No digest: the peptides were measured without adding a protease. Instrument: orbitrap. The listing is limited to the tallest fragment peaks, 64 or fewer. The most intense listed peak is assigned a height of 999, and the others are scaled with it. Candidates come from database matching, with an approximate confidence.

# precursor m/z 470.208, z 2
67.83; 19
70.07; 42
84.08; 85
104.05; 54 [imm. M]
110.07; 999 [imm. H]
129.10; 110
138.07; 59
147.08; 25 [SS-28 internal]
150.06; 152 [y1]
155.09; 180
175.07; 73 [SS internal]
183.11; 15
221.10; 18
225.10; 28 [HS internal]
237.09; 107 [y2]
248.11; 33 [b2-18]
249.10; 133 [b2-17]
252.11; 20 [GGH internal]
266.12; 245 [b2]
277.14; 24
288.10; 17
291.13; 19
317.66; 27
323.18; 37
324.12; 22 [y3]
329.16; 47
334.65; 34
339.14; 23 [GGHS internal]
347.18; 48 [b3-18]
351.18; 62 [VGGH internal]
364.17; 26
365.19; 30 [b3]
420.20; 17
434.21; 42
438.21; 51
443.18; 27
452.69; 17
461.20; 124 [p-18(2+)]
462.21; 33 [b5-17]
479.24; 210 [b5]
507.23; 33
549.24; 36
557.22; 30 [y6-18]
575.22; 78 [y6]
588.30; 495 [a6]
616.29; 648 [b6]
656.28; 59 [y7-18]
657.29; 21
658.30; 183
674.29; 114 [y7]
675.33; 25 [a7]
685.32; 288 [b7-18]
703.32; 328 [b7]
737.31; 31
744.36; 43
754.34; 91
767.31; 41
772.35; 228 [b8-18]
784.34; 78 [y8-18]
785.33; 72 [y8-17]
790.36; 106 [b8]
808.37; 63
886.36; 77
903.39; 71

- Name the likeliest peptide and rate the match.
  HQVGGHSSM (prob. 0.99)